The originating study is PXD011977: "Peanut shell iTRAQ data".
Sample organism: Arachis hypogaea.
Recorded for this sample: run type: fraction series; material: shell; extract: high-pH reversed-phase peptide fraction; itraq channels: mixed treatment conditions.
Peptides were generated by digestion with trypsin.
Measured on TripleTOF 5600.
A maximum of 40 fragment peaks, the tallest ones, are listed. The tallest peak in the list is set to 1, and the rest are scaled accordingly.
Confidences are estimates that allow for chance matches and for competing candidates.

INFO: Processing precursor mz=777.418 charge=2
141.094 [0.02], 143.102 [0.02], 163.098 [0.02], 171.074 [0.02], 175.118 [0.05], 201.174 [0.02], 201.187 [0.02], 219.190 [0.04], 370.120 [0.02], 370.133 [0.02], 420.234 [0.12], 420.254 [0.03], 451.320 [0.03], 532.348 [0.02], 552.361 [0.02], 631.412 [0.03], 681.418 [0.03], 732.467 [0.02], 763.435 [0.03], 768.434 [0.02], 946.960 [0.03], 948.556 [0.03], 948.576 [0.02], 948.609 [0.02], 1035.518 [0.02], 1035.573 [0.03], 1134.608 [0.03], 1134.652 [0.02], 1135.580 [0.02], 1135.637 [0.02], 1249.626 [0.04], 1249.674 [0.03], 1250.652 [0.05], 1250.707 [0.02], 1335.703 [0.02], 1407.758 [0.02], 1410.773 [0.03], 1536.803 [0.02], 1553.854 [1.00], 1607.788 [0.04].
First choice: (+304.21)-DVNSASTSSLLR
How sure: 90%
Modified residues: an iTRAQ 8-plex tag on the N-terminus; Formula: C57[13C]7H112N19[15N]O24; Calculated mass: 1552.8364 Da; Share of listed intensity explained: 13%; Cleavages seen: 3 of 11; Measured neutral mass: 1552.821 Da; Order not shown by the fragments: V2-A5, S6-L11
Matched peaks:
y1	175.118
b1	420.234
y7	763.435
precursor-H2O++	768.434
y11	1134.608
b10-NH3	1249.626